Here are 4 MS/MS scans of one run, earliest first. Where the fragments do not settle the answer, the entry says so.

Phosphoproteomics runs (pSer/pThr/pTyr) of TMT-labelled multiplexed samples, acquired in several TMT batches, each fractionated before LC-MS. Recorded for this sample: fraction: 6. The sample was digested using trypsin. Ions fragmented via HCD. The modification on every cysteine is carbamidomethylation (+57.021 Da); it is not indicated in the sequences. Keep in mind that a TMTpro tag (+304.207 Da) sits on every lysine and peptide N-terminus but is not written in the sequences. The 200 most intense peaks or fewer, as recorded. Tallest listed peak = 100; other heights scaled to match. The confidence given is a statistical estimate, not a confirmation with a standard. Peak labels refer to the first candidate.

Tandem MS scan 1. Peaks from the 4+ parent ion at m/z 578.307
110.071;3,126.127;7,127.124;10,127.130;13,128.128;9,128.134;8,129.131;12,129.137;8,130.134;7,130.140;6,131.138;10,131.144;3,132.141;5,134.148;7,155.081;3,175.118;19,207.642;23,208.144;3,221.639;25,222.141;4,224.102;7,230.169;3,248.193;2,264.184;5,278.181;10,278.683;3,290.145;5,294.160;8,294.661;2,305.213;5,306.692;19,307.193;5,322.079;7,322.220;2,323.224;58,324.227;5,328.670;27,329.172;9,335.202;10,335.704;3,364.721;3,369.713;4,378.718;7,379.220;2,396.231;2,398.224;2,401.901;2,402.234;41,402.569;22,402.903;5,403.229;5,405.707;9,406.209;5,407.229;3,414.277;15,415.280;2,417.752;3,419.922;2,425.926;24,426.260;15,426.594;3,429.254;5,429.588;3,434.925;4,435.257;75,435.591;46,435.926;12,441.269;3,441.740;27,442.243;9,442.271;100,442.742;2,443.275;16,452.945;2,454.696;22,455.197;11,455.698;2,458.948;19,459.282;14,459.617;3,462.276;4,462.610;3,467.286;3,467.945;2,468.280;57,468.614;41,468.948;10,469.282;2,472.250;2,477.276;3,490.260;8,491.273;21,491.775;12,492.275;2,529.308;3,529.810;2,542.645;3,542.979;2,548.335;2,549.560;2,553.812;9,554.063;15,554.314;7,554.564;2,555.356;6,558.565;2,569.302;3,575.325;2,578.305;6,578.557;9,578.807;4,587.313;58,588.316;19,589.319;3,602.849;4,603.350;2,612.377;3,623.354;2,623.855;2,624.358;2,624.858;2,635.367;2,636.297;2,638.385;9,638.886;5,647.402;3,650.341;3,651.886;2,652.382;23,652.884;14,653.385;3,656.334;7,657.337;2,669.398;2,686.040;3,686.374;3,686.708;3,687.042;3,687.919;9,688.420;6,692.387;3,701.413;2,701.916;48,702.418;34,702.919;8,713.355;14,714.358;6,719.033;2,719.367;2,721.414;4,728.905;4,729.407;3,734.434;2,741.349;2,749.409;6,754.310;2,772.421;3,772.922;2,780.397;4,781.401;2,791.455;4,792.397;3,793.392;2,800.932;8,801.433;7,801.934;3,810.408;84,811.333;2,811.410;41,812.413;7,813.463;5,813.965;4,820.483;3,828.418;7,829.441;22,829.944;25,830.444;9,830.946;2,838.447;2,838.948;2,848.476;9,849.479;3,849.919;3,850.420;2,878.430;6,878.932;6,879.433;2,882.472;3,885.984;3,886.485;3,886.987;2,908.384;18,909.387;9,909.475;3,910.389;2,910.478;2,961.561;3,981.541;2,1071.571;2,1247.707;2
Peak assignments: no ion series assigned
Ranked matches: unassigned

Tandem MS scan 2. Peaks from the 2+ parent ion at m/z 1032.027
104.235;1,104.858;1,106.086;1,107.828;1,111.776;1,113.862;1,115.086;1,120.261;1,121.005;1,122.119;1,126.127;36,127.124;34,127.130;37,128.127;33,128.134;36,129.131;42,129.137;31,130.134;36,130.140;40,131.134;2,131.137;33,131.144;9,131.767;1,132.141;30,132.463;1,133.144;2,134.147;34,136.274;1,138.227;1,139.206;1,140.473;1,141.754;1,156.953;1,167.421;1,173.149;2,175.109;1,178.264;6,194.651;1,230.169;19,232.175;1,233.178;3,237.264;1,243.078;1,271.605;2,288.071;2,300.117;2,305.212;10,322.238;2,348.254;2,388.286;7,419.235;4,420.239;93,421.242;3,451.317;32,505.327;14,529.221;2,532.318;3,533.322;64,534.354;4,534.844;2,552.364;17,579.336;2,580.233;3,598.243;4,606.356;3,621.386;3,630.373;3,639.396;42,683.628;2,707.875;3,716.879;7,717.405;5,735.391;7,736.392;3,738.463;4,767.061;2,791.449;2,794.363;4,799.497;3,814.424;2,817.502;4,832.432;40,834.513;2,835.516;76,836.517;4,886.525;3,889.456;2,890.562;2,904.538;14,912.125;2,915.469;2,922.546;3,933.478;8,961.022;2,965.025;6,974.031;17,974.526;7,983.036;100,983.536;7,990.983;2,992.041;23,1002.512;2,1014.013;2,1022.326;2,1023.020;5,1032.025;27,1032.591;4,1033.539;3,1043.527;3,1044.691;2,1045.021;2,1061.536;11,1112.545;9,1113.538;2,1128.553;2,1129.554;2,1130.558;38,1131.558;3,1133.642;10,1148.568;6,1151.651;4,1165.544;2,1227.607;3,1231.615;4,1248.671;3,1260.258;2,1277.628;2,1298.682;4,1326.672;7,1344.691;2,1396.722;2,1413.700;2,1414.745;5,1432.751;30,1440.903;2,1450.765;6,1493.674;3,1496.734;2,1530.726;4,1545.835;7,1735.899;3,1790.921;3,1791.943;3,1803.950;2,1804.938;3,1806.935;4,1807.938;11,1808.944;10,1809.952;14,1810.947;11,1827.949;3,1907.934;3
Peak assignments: 983.036 is prec-H3PO4²⁺ | 420.239 is b1 | 835.516 is y5 | 533.322 is b2 | 129.131 is reporter ion | 639.396 is y3 | 832.432 is b5 | 130.140 is reporter ion | 127.130 is reporter ion | 126.127 is reporter ion | 128.134 is reporter ion | 130.134 is reporter ion | 134.147 is reporter ion | 127.124 is reporter ion | 128.127 is reporter ion | 131.137 is reporter ion | 451.317 is y1 | 129.137 is reporter ion | 1432.751 is y11-H3PO4 | 132.141 is reporter ion | 1032.025 is prec²⁺ | 552.364 is y2 | 904.538 is y6-H3PO4 | 505.327 is a2 | 1061.536 is b7 | 1133.642 is y8-H3PO4 | 305.212 is tag ion | 131.144 is reporter ion | 933.478 is b6 | 983.536 is prec-H3PO4²⁺+i | 1326.672 is b10-H3PO4 | 1545.835 is y12-H3PO4 | 716.879 is y11-H3PO4²⁺ | 1023.020 is prec-H2O²⁺ | 717.405 is b4 | 817.502 is y5-H2O | 738.463 is y4 | 534.354 is y2-H2O | 1231.615 is y8 | 836.517 is y5+i | 1530.726 is y11 | 1493.674 is b11-H2O | 1248.671 is y9-H3PO4 | 1227.607 is b9-H3PO4 | 1033.539 is a7 | 630.373 is b3 | 421.242 is b1+i | 1043.527 is b7-H2O | 621.386 is y3-H2O | 915.469 is b6-H2O | 814.424 is b5-H2O | 529.221 is PSDTQ internal | 300.117 is PSD internal | 1413.700 is b11-H3PO4 | 131.134 is reporter ion | 133.144 is reporter ion | 1002.512 is y6
Ranked matches:
  DIPSDTQS[Phospho]PVSTK 98%

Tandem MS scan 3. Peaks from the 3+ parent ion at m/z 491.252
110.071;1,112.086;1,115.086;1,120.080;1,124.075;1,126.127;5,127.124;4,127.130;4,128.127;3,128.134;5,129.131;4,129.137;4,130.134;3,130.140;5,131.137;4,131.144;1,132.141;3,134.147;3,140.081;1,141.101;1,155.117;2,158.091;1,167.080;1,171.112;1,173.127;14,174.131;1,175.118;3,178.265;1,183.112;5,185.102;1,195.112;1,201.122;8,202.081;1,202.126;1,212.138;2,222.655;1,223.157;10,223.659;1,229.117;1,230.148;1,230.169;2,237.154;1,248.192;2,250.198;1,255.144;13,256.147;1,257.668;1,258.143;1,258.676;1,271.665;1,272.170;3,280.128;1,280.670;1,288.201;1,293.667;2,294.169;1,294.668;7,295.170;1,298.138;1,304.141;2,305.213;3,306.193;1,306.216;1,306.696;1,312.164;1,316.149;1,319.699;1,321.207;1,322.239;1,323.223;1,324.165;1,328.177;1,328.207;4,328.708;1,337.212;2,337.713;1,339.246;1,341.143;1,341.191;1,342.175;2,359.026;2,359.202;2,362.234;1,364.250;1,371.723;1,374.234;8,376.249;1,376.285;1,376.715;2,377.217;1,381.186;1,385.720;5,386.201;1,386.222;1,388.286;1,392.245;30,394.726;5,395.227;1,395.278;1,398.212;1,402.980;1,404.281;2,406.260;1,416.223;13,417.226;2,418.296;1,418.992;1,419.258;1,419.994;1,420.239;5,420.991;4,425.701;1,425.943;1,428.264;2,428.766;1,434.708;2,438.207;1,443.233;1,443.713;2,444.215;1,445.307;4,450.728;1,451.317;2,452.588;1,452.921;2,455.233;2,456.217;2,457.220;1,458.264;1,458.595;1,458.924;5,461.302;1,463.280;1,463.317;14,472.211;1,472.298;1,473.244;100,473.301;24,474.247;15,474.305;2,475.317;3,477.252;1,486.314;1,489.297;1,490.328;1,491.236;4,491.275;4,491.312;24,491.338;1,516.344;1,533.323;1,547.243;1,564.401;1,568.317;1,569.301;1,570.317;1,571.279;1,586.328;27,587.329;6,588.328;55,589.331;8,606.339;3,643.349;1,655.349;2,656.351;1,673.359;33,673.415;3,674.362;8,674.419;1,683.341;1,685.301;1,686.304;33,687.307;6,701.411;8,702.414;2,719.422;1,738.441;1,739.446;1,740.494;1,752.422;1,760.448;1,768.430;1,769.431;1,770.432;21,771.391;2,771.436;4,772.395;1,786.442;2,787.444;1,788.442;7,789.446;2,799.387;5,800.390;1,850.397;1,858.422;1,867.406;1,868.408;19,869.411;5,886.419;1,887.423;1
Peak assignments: 473.244 is y5 | 588.328 is b3-H3PO4 | 673.359 is y7 | 686.304 is b3 | 586.328 is y6 | 473.301 is b2-H3PO4 | 868.408 is b5-H2O | 474.247 is y5+i | 173.127 is IS-CO internal | 416.223 is y4 | 255.144 is y2-NH3 | 701.411 is b4-H3PO4 | 589.331 is b3-H3PO4+i | 674.362 is y7+i | 201.122 is IS internal | 788.442 is b5-H3PO4 | 587.329 is y6+i | 687.307 is b3+i | 130.140 is reporter ion | 183.112 is IS-H2O internal | 799.387 is b4 | 126.127 is reporter ion | 128.134 is reporter ion | 869.411 is b5-H2O+i | 127.130 is reporter ion | 131.137 is reporter ion | 127.124 is reporter ion | 129.137 is reporter ion | 129.131 is reporter ion | 272.170 is y2 | 175.118 is y1 | 305.213 is tag ion | 134.147 is reporter ion | 130.134 is reporter ion | 132.141 is reporter ion | 128.127 is reporter ion | 655.349 is y7-H2O | 293.667 is y6²⁺ | 455.233 is y5-H2O | 786.442 is y8 | 456.217 is y5-NH3 | 771.391 is a4 | 789.446 is b5-H3PO4+i | 417.226 is y4+i | 702.414 is b4-H3PO4+i | 359.202 is y3 | 474.305 is b2-H3PO4+i | 342.175 is y3-NH3 | 886.419 is b5 | 298.138 is DIS-H2O internal | 398.212 is y4-H2O | 131.144 is reporter ion | 256.147 is y2-NH3+i | 800.390 is b4+i | 787.444 is y8+i | 158.091 is y1-NH3 | 174.131 is IS-CO internal+i | 458.595 is prec-H3PO4³⁺ | 171.112 is LG internal | 112.086 is imm R-NH3 | 472.211 is b1 | 656.351 is y7-H2O+i | 316.149 is DIS internal | 569.301 is y6-NH3 | 772.395 is a4+i | 571.279 is b2 | 568.317 is y6-H2O | 258.143 is SLG internal | 887.423 is b5+i | 341.191 is y3-H2O | 294.169 is y6²⁺+i | 202.126 is IS internal+i | 768.430 is y8-H2O | 328.177 is y7-H2O²⁺ | 457.220 is y5-NH3+i | 858.422 is a5 | 202.081 is GGS internal | 229.117 is DI internal | 306.216 is tag ion+i
Ranked matches:
  S[Phospho]VDISLGGSPR 95%

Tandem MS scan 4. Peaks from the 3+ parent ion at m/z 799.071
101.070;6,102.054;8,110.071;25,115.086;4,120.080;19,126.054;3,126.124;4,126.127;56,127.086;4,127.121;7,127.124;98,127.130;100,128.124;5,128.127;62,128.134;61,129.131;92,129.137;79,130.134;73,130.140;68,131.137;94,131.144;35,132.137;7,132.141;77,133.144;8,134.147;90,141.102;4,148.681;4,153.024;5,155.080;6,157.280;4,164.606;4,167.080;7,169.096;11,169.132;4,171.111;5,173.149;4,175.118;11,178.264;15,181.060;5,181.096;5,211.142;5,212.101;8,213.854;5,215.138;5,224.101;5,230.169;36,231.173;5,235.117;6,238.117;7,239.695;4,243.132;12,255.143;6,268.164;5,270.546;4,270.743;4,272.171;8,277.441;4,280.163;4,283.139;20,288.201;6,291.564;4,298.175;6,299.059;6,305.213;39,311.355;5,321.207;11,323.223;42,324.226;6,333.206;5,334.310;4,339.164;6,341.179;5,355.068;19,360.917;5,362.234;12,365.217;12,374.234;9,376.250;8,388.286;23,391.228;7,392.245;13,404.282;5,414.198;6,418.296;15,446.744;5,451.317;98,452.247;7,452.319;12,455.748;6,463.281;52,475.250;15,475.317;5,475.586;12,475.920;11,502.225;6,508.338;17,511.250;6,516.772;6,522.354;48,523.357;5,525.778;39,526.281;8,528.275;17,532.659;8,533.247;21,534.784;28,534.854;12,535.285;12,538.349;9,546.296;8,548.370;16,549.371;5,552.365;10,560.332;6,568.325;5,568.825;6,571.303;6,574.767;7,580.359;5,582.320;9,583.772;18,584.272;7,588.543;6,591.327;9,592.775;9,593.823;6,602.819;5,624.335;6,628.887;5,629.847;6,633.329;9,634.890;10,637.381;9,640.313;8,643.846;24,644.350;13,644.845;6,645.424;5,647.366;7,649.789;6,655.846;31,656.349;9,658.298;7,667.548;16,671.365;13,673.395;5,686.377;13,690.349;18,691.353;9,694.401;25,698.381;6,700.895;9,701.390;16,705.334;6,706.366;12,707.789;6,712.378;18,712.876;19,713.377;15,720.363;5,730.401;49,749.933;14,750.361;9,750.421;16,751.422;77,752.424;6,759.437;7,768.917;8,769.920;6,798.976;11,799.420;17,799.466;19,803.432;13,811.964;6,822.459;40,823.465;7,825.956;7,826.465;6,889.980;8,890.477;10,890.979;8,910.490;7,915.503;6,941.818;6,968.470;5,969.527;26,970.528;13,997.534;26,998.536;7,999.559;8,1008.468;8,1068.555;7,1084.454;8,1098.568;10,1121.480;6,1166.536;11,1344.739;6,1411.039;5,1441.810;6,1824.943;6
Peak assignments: 127.130 is reporter ion | 127.124 is reporter ion | 451.317 is y1 | 131.137 is reporter ion | 129.131 is reporter ion | 134.147 is reporter ion | 129.137 is reporter ion | 132.141 is reporter ion | 751.422 is y5 | 130.134 is reporter ion | 130.140 is reporter ion | 128.127 is reporter ion | 128.134 is reporter ion | 126.127 is reporter ion | 463.281 is b2 | 730.401 is b5-H3PO4 | 522.354 is y2 | 822.459 is y6 | 305.213 is tag ion | 131.144 is reporter ion | 969.527 is y7 | 694.401 is y4 | 120.080 is imm F | 392.245 is b1 | 970.528 is y7+i | 452.319 is y1+i | 1166.536 is b9-H2O | 1098.568 is y8 | 637.381 is y3 | 1008.468 is b7-H2O | 102.054 is imm E | 133.144 is reporter ion | 823.465 is y6+i | 647.366 is b4 | 132.137 is reporter ion | 127.121 is reporter ion | 560.332 is b3 | 752.424 is y5+i | 523.357 is y2+i | 128.124 is reporter ion | 126.124 is reporter ion
Ranked matches:
  SAPST[Phospho]PTGTLEFAGGDAK 95%
Termini: one end was not made by the enzyme